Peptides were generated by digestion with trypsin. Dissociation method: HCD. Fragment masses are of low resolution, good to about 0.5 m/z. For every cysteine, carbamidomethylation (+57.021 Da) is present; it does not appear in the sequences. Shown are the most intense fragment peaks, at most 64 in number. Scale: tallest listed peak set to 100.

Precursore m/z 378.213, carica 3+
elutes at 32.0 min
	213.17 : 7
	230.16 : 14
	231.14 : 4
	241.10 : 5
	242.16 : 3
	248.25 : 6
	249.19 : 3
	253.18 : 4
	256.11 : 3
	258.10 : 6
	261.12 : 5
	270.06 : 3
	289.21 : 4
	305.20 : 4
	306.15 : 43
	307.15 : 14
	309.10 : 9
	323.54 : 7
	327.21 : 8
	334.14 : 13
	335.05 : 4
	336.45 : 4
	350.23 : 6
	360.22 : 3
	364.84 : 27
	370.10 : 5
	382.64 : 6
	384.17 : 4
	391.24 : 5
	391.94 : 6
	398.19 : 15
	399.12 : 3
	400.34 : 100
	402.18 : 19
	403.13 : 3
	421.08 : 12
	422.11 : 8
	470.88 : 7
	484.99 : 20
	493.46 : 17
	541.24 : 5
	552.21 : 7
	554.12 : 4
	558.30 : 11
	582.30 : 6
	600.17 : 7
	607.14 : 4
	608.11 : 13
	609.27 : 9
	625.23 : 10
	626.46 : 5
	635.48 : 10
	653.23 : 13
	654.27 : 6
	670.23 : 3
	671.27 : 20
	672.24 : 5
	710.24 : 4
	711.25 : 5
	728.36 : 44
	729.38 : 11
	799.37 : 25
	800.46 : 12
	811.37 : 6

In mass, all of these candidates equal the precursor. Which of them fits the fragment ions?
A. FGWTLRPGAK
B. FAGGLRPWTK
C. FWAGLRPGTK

FWAGLRPGTK, labeled C. Matched b and y ions: 2 for A, 5 for B and 12 for C.

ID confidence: firm, 99%
Peaks accounted for: y2-H2O = 230.16, y3 = 305.20, a2 = 306.15, b2 = 334.14, y7++ = 364.84, y4-H2O = 384.17, y8++ = 400.34, y4 = 402.18, y4 isotope = 403.13, y9++ = 493.46, y5 = 558.30, y6 = 671.27, y6 isotope = 672.24, y7 = 728.36, y7 isotope = 729.38, y8 = 799.37, y8 isotope = 800.46